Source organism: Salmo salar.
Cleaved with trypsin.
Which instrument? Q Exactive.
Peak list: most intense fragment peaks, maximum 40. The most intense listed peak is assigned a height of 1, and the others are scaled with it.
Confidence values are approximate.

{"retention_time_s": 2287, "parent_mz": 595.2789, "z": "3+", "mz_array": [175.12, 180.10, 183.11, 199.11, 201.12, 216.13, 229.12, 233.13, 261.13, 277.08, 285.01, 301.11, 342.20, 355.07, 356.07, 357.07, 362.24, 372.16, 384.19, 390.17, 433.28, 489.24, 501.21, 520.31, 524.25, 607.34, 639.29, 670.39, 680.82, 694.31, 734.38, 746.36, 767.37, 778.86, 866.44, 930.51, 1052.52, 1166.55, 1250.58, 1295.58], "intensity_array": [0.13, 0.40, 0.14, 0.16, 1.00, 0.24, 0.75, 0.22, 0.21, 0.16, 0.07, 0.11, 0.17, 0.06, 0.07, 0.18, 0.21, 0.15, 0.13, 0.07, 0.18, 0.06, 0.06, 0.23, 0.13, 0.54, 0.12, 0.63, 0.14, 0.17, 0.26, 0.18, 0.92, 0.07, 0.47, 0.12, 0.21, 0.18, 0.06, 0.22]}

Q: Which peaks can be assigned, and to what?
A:
a2 201.12
internal SK 216.13
b2 229.12
internal LM(ox) 261.13
internal M(ox)E 277.08
internal ENG 301.11
b3 342.20
y3 362.24
internal ELM(ox)-H2O 372.16
y7(2+) 384.19
internal ELM(ox) 390.17
y4 433.28
b4 489.24
y5 520.31
y6 607.34
y12-H2O(2+) 639.29
y7 767.37
y8 866.44
y11 1166.55

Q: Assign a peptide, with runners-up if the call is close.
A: VELM(ox)ENGEVC(cam)SSASKK 99%

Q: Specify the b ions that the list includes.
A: b2, b3 and b4.